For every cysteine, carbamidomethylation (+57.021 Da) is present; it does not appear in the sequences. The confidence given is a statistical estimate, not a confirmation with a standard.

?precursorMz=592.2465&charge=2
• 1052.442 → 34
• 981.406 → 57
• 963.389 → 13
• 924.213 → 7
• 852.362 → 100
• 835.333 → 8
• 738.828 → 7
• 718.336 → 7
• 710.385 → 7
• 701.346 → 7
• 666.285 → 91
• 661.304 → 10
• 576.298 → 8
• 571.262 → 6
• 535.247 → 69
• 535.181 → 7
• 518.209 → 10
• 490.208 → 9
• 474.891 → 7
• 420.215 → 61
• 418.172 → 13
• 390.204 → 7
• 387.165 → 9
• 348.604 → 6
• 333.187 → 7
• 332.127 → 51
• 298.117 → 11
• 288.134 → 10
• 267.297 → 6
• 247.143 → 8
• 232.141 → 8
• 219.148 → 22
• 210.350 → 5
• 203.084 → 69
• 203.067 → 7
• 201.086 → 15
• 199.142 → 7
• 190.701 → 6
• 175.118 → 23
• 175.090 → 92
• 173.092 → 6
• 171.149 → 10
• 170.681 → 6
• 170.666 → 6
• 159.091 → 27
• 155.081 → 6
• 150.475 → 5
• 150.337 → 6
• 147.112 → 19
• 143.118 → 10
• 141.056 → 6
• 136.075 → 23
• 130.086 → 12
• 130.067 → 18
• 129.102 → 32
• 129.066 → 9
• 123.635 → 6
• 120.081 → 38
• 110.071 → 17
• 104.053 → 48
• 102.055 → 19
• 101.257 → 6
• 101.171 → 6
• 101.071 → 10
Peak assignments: y1 +R (175.118) | y2 +G (232.141) | y3 +T (333.187) | y4 +S (420.215) | y5 +D (535.247) | y6 +M (666.285) | y7 +W (852.362) | y8 +E (981.406) | y9 +A (1052.442) | b2 +MA (203.084) | b3 +E (332.127) | b4 +W (518.209) | y7-NH3 (835.333) | y7-NH3++ (418.172) | y8-H2O (963.389) | a2 (175.090) | a4 (490.208) | int. AE-CO (173.092) | int. AE (201.086) | int. DS (203.067) | int. AEW (387.165) | E immonium (102.055) | M immonium (104.053) | W immonium (159.091)
Best hit: MAEWMDSTGR
Estimated confidence: 0.99
Could also be: none in contention
PTMs: none
Elemental formula: C48H74N14O17S2
Mass error: -1.1 ppm
Matched intensity: 67%

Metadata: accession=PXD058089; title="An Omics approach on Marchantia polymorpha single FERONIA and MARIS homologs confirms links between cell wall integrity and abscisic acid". In terms of species, the sample is from Marchantia polymorpha. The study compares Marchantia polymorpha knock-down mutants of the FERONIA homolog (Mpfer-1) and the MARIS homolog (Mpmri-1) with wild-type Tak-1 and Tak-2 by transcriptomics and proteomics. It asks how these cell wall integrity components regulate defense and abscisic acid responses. Sample details: run type: fraction series; material: thallus with rhizoids; pooled conditions: Tak-1, Tak-2, Mpfer-1, Mpmri-1; extract: strong cation exchange fractionation; fraction: SCX fraction 8. The sample was digested using trypsin. The mass spectrometer used was Q Exactive Plus, with HCD as the fragmentation method.